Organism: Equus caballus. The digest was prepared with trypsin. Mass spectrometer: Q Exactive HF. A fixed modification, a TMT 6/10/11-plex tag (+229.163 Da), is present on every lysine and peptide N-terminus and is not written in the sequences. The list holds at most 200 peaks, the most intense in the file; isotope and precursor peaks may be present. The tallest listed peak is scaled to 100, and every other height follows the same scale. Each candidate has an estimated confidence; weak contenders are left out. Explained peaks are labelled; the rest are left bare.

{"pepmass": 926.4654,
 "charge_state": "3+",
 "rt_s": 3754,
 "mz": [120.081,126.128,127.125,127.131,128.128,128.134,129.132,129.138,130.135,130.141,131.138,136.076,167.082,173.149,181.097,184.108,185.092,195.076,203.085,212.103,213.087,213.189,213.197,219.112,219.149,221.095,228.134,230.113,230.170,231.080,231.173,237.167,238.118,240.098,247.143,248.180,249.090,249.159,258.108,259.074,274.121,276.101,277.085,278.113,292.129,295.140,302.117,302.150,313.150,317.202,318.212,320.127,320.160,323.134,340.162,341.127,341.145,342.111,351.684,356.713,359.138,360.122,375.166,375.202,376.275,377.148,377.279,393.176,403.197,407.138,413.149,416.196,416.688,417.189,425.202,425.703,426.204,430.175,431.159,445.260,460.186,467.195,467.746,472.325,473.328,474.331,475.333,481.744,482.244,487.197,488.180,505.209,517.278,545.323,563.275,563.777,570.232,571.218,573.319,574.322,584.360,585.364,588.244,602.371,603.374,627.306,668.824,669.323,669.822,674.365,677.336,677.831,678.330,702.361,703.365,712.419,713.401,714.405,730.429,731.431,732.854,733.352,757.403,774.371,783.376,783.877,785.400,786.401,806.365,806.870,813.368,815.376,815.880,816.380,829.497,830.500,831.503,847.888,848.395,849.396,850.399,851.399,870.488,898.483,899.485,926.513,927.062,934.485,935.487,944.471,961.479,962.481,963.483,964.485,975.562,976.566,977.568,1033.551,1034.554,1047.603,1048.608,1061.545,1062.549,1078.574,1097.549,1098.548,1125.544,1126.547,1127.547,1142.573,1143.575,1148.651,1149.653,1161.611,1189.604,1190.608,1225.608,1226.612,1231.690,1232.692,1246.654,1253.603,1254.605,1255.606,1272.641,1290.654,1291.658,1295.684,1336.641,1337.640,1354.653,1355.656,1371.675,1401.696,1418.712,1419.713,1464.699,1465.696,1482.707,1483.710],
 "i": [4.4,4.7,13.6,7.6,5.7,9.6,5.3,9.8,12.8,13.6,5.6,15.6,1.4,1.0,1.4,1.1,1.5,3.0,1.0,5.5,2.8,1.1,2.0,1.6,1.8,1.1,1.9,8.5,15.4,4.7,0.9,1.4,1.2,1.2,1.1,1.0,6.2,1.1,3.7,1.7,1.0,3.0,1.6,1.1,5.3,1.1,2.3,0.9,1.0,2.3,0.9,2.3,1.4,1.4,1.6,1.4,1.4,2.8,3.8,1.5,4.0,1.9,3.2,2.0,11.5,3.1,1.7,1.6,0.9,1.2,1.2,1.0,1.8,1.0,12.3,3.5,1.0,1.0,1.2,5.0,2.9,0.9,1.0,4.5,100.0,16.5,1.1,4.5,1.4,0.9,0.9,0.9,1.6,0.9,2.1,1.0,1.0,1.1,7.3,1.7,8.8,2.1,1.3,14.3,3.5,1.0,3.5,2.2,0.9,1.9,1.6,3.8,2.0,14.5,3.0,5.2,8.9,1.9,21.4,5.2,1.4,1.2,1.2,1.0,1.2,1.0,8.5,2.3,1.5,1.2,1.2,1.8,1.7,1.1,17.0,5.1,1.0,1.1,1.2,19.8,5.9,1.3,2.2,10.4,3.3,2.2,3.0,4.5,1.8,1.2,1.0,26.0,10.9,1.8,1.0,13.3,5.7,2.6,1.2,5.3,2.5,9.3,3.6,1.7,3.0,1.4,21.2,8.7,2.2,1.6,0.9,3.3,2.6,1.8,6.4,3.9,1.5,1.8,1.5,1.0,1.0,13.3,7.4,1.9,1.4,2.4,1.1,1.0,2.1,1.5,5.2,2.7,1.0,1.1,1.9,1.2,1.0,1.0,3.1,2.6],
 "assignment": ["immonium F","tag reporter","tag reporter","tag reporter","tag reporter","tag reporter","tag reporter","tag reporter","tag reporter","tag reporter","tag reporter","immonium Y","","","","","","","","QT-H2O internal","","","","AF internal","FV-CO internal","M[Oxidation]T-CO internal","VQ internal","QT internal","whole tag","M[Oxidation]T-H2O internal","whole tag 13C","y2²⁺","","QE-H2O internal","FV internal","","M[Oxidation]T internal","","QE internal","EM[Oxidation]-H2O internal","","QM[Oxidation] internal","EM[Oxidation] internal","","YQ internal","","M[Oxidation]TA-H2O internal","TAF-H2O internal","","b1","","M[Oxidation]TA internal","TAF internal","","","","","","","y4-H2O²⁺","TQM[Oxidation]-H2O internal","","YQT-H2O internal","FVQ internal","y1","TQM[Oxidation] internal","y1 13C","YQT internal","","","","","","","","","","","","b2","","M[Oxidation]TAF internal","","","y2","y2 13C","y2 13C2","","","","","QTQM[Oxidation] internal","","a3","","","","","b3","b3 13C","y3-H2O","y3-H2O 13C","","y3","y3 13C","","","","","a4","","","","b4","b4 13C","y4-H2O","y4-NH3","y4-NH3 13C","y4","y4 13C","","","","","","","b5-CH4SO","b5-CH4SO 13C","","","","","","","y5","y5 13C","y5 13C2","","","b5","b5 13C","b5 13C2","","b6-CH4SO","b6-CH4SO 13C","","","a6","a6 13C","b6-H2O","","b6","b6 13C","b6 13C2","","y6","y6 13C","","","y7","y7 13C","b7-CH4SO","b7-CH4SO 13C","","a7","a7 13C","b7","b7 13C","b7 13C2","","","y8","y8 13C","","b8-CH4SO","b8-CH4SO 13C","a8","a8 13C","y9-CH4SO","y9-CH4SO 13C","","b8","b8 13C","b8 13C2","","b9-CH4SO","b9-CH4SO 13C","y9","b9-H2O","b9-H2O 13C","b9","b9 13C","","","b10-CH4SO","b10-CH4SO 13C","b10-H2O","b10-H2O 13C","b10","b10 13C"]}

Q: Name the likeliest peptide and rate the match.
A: SQQEM[Oxidation]LYQTQM[Oxidation]TAFVQEPK (99%)